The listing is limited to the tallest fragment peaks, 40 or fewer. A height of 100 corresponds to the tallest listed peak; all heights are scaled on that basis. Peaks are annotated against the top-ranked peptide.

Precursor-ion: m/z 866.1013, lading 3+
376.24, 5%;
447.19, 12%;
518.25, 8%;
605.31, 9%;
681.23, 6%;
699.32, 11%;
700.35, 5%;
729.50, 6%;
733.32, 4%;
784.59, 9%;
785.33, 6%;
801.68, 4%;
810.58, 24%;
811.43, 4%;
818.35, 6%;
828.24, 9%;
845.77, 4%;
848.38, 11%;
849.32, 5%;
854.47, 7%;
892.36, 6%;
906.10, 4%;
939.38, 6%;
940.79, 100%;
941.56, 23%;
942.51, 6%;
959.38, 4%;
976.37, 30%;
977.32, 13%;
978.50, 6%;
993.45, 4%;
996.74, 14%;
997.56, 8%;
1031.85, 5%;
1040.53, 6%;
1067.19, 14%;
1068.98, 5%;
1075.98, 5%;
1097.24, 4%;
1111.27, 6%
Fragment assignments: 376.24 -> y1 | 447.19 -> y2 | 518.25 -> y3 | 605.31 -> y4 | 810.58 -> y13 2+ | 996.74 -> b19 2+ | 959.38 -> b10-H2O
Sequence: IIM(+15.99)TSSASGIYGNFGQANYSAAK(+229.16)
Reliability: 0.90
Alternatives: none found
Molecular formula: C111[13C]4H179N28[15N]O37S
Mass error: -0.8 ppm
Intensity explained: 18%
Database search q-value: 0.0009
Taxon: Homo sapiens
Precursor neutral mass: 2595.282 Da
Residues the ladder does not order: I1-I10, Y11-Y19

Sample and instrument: Source species: Homo sapiens. Experimental condition: strain: SH-SY5Y; material: cell lysate; extract: streptavidin enrichment of probe-labelled proteins. Proteins were digested with trypsin. Setup: Orbitrap Fusion Lumos, CID. Expect fragment mass errors of up to 0.5 m/z.